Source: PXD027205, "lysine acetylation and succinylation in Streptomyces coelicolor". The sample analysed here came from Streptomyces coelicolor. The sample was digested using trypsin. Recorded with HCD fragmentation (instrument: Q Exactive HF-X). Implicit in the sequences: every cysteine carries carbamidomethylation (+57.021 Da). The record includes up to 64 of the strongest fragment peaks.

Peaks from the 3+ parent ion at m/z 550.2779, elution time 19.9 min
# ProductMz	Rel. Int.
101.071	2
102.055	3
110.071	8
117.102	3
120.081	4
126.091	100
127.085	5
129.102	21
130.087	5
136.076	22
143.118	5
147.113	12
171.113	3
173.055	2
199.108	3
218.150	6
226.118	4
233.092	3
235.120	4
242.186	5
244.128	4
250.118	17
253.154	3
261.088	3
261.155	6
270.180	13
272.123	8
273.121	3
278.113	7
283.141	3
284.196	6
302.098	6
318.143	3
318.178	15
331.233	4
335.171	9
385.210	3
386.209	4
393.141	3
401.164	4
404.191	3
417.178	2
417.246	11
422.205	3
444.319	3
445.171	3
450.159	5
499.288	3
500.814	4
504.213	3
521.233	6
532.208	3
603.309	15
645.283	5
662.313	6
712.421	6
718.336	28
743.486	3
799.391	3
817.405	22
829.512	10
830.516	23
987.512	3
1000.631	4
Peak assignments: 147.113 -> y1 +K | 261.155 -> y2 +N | 318.178 -> y3 +G | 417.246 -> y4 +V | 603.309 -> y6 +GE | 718.336 -> y7 +D | 817.405 -> y8 +V | 987.512 -> y9 +K[Acetyl] | 278.113 -> b2 +NY | 393.141 -> b3 +D | 450.159 -> b4 +G | 662.313 -> b6 +VL | 129.102 -> y1-H2O | 130.087 -> y1-NH3 | 244.128 -> y2-NH3 | 799.391 -> y8-H2O | 261.088 -> b2-NH3 | 532.208 -> b5-NH3 | 645.283 -> b6-NH3 | 250.118 -> a2 | 270.180 -> internal GVL | 272.123 -> internal DGV | 302.098 -> internal DGE | 385.210 -> internal K[Acetyl]VD | 401.164 -> internal VDGE | 102.055 -> immonium E | 126.091 -> immonium K(ac)-NH3 | 136.076 -> immonium Y | 143.118 -> immonium K(ac)
Ranking:
1. NYDGVLK[Acetyl]VDGEVGNK 0.99
Mods: acetylation on K7
Chemical formula: C71H113N19O26
Calculated mass: 1647.8104 Da
Mass error: +0.9 ppm
Bond coverage: 11 of 14
Species: Streptomyces coelicolor
Order not shown by the fragments: N1-Y2, V5-L6, G10-E11